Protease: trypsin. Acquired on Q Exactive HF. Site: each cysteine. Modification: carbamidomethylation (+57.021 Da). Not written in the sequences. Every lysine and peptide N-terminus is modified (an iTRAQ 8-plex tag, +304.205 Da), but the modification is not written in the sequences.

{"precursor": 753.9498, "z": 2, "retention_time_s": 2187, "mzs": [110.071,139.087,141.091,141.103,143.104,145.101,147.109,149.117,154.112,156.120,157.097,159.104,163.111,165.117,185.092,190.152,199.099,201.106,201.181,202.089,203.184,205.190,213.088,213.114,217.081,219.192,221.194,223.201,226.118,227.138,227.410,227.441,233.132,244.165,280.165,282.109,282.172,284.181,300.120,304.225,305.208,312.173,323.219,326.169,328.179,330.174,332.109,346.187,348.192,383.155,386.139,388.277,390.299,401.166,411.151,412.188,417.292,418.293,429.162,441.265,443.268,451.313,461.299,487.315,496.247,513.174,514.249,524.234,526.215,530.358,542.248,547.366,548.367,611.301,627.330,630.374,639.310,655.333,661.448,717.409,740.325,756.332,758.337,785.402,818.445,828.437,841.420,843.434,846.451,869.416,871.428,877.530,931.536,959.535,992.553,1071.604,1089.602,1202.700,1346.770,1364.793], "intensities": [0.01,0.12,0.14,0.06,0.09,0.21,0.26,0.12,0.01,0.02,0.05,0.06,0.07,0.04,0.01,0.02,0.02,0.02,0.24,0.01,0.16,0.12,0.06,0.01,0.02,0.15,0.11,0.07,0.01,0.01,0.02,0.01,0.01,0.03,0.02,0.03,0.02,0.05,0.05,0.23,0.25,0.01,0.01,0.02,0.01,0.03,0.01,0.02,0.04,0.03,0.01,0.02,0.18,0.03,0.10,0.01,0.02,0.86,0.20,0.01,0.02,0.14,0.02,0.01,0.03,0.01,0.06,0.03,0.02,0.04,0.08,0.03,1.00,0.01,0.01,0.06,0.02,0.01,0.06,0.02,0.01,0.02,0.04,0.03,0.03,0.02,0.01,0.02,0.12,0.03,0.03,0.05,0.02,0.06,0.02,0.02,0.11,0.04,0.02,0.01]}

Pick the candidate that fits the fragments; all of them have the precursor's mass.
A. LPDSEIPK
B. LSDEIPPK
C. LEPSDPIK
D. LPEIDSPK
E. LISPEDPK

Option: A; peptide: LPDSEIPK. b and y ions with a match: 11 for A, 5 for B, 5 for C, 6 for D and 5 for E.

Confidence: very high
What each peak is:
451.31 → y1
548.37 → y2
661.45 → y3
877.53 → y5
992.55 → y6
1089.60 → y7
418.29 → b1
630.37 → b3
717.41 → b4
846.45 → b5
959.54 → b6
530.36 → y2-18
1071.60 → y7-18
828.44 → b5-18
390.30 → a1
931.54 → a6
282.11 → int. PDS-18
300.12 → int. PDS
332.11 → int. DSE
429.16 → int. PDSE